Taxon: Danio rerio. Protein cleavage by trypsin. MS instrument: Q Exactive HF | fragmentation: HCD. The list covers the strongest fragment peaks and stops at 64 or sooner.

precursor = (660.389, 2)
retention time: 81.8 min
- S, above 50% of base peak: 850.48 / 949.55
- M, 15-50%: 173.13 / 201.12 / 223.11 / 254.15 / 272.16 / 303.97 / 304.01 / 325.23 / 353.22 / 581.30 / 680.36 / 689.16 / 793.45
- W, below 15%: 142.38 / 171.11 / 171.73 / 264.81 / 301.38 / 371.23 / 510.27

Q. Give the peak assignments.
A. 510.27 -> y4+, 581.30 -> y5+ +A, 680.36 -> y6+ +V, 793.45 -> y7+ +L, 850.48 -> y8+ +G, 949.55 -> y9+ +V, 171.11 -> b2+ +VA, 272.16 -> b3+ +T, 371.23 -> b4+ +V, 254.15 -> b3-H2O+, 353.22 -> b4-H2O+, 173.13 -> internal TV-CO, 201.12 -> internal TV

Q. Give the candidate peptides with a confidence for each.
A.
1) VATVVGLVATAYR, probability 99%

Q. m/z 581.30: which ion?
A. The signal at m/z 581.30 is annotated y5+: the last 5 residues (ATAYR), charge 1+.

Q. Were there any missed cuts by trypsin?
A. Missed sites: 0.

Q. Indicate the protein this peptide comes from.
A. NADH dehydrogenase [ubiquinone] 1 alpha subcomplex subunit 11 (ndufa11, Q7SXE9), residues 22 to 34.